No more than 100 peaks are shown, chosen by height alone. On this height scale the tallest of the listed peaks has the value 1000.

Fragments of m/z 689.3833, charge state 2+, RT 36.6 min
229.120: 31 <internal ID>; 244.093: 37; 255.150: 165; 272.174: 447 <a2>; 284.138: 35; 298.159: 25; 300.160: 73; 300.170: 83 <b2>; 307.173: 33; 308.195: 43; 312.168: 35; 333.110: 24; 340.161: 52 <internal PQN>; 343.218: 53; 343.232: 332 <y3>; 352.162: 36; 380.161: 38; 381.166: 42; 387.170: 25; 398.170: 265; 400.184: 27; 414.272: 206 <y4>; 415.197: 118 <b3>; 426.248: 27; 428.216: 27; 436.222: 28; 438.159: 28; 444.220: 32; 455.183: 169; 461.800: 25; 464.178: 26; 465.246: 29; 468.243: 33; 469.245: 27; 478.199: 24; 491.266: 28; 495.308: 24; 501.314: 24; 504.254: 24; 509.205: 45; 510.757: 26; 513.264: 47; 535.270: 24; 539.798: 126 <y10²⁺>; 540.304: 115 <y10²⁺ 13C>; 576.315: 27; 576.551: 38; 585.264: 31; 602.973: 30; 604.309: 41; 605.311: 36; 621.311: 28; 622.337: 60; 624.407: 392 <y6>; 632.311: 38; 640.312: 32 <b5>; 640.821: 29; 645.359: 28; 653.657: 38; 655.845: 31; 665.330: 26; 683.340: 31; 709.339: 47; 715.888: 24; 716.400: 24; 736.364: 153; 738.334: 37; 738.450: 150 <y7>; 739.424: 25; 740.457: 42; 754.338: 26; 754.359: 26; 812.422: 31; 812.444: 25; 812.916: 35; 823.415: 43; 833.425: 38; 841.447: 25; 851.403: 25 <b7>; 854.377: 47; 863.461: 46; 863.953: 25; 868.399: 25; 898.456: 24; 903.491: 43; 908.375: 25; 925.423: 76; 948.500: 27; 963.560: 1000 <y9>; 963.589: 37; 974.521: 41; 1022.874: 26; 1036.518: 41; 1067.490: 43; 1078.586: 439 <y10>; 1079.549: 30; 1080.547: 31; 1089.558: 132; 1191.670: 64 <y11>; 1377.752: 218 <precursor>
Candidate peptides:
1. WIDPQNPIAPVK, 99%
Modified residues: none
Mass error: +4.9 ppm
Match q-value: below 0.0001
Neutral mass: 1376.752 Da
Stretches of unproven order: P4-Q5, P10-K12

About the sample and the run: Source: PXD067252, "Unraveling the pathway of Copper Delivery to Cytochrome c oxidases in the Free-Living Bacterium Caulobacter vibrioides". Sample species: Caulobacter vibrioides NA1000. Recorded for this sample: strain: NA1000; material: whole cells. Proteins were subjected to digestion with trypsin. The data come from timsTOF Pro.